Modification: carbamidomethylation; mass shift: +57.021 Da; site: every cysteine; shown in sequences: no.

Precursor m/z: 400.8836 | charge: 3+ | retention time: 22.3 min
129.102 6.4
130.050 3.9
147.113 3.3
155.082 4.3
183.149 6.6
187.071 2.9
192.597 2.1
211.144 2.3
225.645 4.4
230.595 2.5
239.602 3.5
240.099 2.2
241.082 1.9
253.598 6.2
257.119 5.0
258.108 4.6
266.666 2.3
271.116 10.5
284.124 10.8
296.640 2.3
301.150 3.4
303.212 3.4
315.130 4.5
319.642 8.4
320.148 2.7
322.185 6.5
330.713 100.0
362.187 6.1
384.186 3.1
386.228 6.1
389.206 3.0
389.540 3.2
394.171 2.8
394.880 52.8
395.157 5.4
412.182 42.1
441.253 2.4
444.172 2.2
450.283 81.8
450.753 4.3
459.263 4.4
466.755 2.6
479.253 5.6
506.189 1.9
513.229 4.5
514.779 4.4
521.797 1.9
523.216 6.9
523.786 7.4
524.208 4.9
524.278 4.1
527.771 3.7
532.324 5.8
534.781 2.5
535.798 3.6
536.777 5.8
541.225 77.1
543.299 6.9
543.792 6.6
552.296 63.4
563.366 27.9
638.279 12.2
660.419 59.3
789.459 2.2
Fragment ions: y1-H2O 129.102, y1 147.113, b2 155.082, internal PI-CO 183.149, internal GE 187.071, internal PI 211.144, y3^2+ 225.645, internal EQ-H2O 240.099, internal EQ 258.108, b3 284.124, y2 303.212, internal GEQ 315.130, y5^2+ 330.713, a4 384.186, y6-H2O^2+ 386.228, b4-H2O 394.171, parent-H2O^3+ 394.880, b4-NH3 395.157, b4 412.182, internal GEQE 444.172, y3 450.283, y7-NH3^2+ 450.753, y7^2+ 459.263, a5 513.229, y8-H2O^2+ 514.779, b5-H2O 523.216, y8^2+ 523.786, b9^2+ 527.771, b5 541.225, y9^2+ 552.296, y4 563.366, b6 638.279, y5 660.419, y6 789.459
Possible identities:
#1 PGEQEPIFRK [0.99]
Theoretical neutral mass: 1199.6299 Da; Precursor mass error: -0.7 ppm; Explained intensity: 83%; Backbone bonds with an ion: 9 of 9

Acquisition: Conditions of this sample: run type: standard. Fragmentation was done with HCD. Origin: chemical peptide synthesis.